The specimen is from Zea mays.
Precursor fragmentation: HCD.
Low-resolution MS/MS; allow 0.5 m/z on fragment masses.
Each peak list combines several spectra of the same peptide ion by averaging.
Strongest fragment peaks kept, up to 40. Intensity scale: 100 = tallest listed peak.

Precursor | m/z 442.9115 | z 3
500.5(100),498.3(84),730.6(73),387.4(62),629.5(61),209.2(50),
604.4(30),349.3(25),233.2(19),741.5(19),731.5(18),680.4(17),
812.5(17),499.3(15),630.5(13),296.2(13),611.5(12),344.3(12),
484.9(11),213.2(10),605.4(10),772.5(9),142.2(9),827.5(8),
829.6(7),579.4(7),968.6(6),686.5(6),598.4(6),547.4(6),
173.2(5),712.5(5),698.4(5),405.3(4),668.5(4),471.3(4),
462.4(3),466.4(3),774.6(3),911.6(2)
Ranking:
1. HASAMVTELIVR (confidence 99%)
Chemical formula: C57H99N17O17S | Monoisotopic mass: 1325.7126 Da | Bonds covered: 7 of 11 | Residues the ladder does not order: H1-A2, A4-M5, I10-R12
Assigned peaks: 387.4 is y3 | 500.5 is y4 | 629.5 is y5 | 730.6 is y6 | 829.6 is y7 | 209.2 is b2 | 296.2 is b3 | 498.3 is b5 | 698.4 is b7 | 827.5 is b8 | 611.5 is y5-H2O | 712.5 is y6-H2O | 349.3 is b4-H2O | 579.4 is b6-H2O | 680.4 is b7-H2O | 405.3 is b8-H2O²⁺ | 499.3 is b5 13C | 630.5 is y5 13C | 731.5 is y6 13C